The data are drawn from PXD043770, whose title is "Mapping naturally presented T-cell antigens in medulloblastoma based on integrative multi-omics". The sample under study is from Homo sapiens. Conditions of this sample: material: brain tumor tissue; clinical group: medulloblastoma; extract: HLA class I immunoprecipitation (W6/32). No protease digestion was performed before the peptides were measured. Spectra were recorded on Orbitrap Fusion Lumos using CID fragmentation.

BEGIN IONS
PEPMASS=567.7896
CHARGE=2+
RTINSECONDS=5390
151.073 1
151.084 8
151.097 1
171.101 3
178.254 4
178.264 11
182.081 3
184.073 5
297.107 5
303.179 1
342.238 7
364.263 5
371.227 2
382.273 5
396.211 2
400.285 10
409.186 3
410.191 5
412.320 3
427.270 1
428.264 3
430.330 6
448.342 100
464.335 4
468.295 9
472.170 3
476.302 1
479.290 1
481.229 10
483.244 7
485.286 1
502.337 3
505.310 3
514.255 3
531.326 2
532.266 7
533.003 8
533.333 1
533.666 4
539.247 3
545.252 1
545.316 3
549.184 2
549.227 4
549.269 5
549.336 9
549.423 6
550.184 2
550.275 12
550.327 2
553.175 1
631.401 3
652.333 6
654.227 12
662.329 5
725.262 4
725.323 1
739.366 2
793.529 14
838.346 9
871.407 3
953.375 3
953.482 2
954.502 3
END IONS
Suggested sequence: LFYDLSTLY
Confidence: strong
Modifications: none
Matched intensity: 6%
Cleavages seen: 4 of 8
Source protein: Toll-like receptor 2 (TLR2, O60603)
Location: 324-332
Order taken from the database: L1-D4, T7-L8
Ions assigned: 182.081 = y1, 396.211 = y3, 483.244 = y4, 539.247 = b4, 652.333 = b5, 739.366 = b6